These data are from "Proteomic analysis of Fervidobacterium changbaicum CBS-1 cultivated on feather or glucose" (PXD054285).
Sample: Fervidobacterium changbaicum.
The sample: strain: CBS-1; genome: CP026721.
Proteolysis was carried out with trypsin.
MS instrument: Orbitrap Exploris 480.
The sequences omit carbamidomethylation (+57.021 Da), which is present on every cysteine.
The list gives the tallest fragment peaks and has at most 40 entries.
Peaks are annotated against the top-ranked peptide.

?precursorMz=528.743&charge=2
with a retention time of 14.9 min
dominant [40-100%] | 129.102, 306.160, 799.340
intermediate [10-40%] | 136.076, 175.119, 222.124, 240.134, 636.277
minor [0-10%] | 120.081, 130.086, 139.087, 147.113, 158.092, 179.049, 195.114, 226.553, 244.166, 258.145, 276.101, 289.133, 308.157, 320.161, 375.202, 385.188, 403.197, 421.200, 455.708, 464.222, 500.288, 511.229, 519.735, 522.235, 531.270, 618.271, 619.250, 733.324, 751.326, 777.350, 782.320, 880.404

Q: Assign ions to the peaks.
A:
799.340	y6
306.160	y2
240.134	b2-18
636.277	y5
136.076	Y immonium
175.119	y1
522.235	y4
619.250	y5-17
519.735	precursor-18^2
464.222	y7^2
403.197	b3-18
782.320	y6-17
289.133	y2-17
258.145	b2
158.092	y1-17
751.326	b6
455.708	y7-17^2
618.271	y5-18

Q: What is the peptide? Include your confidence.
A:
- EKYNTDMR - almost certain, 99%

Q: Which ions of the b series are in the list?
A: b2 and b6.

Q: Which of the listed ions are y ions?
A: y1, y2, y4, y5, y6 and y7.

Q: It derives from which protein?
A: Glutamate dehydrogenase (CBS1_04315, A0ABX5QRC7), residues 397 to 404.